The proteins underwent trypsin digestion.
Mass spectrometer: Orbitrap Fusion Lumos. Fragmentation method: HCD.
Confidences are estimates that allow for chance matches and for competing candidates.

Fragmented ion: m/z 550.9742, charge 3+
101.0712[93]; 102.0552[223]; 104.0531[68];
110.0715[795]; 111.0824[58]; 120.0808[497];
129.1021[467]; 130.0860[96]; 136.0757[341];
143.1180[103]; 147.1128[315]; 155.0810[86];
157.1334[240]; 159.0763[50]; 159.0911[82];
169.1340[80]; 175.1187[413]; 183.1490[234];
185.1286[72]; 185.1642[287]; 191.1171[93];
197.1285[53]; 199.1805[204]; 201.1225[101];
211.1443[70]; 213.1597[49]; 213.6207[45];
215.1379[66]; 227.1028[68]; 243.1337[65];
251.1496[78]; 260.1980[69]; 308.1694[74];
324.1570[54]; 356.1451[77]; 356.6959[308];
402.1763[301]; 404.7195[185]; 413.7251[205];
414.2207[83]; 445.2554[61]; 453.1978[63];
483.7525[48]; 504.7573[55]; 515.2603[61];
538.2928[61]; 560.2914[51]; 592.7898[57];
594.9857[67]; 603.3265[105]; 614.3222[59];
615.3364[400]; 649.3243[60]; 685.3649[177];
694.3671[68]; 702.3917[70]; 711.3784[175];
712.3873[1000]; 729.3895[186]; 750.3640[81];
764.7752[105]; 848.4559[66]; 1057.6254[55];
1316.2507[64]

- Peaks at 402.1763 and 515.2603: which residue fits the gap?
  The gap equals 113.0840 and corresponds to leucine or isoleucine (L/I), which has a residue mass of 113.0841.

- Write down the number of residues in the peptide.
  Residue count: 14.

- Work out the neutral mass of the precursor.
  The neutral mass is 1649.901 Da, from (m/z − 1.00728) × 3.

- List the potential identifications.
  - TYHILTPLPPEELK [almost certain, 99%]

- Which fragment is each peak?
  102.0552 E immonium, 110.0715 H immonium, 129.1021 y1-H2O, 130.0860 y1-NH3, 136.0757 Y immonium, 147.1128 y1, 183.1490 PL-CO internal, 197.1285 LT-H2O internal, 211.1443 PL internal, 215.1379 LT internal, 227.1028 PE internal, 243.1337 EL internal, 251.1496 HI internal, 260.1980 y2, 308.1694 y5++, 324.1570 PPE internal, 356.1451 PEE internal, 356.6959 y6++, 402.1763 b3, 404.7195 b7-H2O++, 413.7251 b7++, 453.1978 PPEE internal, 515.2603 b4, 615.3364 y5, 694.3671 y6-H2O, 711.3784 b6-H2O, 712.3873 y6, 729.3895 b6

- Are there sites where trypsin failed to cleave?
  None were missed.

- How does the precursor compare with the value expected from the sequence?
  The calculated m/z comes out at 550.9749, for an error of -1.3 ppm.